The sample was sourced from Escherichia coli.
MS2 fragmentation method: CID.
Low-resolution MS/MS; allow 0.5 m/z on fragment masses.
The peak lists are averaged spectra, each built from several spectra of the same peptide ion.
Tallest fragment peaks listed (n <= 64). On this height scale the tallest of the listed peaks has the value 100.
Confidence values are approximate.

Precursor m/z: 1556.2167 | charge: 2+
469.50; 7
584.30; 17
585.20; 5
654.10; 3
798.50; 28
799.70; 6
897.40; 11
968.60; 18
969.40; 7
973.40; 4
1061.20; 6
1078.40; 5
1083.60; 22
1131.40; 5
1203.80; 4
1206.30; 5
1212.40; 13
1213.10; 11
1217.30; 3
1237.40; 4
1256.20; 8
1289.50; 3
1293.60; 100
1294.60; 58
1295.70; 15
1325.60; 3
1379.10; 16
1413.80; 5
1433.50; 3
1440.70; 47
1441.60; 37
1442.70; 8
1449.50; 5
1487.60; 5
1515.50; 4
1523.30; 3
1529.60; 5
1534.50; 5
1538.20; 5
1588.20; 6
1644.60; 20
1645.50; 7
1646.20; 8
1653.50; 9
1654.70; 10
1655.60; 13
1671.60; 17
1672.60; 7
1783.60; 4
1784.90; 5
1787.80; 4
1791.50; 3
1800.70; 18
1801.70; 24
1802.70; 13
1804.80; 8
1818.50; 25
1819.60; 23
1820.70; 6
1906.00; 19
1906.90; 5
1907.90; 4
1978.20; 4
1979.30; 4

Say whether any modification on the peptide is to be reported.
Yep: carbamidomethylation on C14.

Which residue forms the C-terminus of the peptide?
Arginine, R.

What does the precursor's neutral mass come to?
That works out to 3110.419 Da: (m/z − 1.00728) × 2.

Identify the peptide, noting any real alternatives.
- ATIANMSPEYGATC(cam)GFFPIDAVTLDYMR (secure)

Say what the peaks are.
584.30 y4+ or b6-H2O+ | 798.50 y6+ | 897.40 y7+ or b9-H2O+ | 968.60 y8+ | 969.40 y8+ isotope | 1078.40 b10+ | 1083.60 y9+ | 1212.40 y21++ | 1289.50 b13-H2O+ | 1293.60 y11+ | 1294.60 y11+ isotope | 1413.80 y25++ | 1440.70 y12+ | 1441.60 y12+ isotope | 1449.50 b14-H2O+ | 1644.60 y14+ | 1645.50 y14+ isotope | 1653.50 b16-H2O+ | 1671.60 b16+ | 1672.60 b16+ isotope | 1787.80 y15-NH3+ | 1800.70 b17-H2O+ | 1801.70 b17-NH3+ | 1802.70 b17-NH3+ isotope | 1804.80 y15+ | 1818.50 b17+ | 1819.60 b17+ isotope | 1906.00 y16+ | 1906.90 y16+ isotope